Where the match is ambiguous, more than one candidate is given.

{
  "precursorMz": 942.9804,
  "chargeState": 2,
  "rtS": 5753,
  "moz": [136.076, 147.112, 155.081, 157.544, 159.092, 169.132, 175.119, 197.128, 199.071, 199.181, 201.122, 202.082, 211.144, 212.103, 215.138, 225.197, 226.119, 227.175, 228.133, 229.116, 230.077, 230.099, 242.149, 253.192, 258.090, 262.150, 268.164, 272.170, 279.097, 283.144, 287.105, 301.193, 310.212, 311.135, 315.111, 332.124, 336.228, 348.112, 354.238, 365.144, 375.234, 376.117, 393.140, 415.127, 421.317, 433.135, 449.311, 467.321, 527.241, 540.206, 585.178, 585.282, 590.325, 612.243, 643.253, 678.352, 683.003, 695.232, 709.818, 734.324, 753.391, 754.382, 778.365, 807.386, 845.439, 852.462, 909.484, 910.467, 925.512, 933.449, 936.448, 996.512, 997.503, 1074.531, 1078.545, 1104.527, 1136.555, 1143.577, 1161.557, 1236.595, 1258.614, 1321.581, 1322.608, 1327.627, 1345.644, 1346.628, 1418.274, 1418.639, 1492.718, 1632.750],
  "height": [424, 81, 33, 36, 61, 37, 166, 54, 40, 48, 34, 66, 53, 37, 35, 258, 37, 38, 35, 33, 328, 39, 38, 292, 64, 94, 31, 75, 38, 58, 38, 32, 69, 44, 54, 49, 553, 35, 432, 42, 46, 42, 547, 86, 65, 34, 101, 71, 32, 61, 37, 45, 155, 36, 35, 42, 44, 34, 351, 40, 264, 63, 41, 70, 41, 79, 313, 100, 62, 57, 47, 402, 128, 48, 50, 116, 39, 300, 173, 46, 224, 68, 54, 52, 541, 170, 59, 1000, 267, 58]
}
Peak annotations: y1 (175.119), y5 (678.352), y6 (807.386), y7 (936.448), y9 (1104.527), y10 (1161.557), y11 (1321.581), y12 (1418.639), y12²⁺ (709.818), y14 (1632.750), b2 (253.192), b3 (354.238), b4 (467.321), b10 (1078.545), b3-H2O (336.228), b4-H2O (449.311), a2 (225.197), int(GPA) (226.119), int(PC(+57.02)G) (315.111), int(PC(+57.02)GPAE) (612.243)
Potential peptides:
1. (+26.02)-LLTLPC(+57.02)GPAEEEFVQR (confidence 85%)
Modifications: an acetaldehyde adduct on the N-terminus and carbamidomethylation on C6
Share of listed intensity explained: 37%
Bonds covered: 10 of 15
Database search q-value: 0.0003
Protein match: Small ribosomal subunit protein uS9m (Mrps9, Q9D7N3)
Residues: 222-237
Organism: Mus musculus
Observed mass: 1883.946 Da

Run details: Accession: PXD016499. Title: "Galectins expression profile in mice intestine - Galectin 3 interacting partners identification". The sample was obtained from Mus musculus. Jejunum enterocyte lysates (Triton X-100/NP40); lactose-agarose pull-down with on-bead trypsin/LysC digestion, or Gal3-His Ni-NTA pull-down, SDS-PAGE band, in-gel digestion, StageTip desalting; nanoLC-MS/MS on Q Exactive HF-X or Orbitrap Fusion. Experimental condition: strain: C57BL/6; material: jejunum enterocytes. The digest was prepared with trypsin. These are HCD spectra.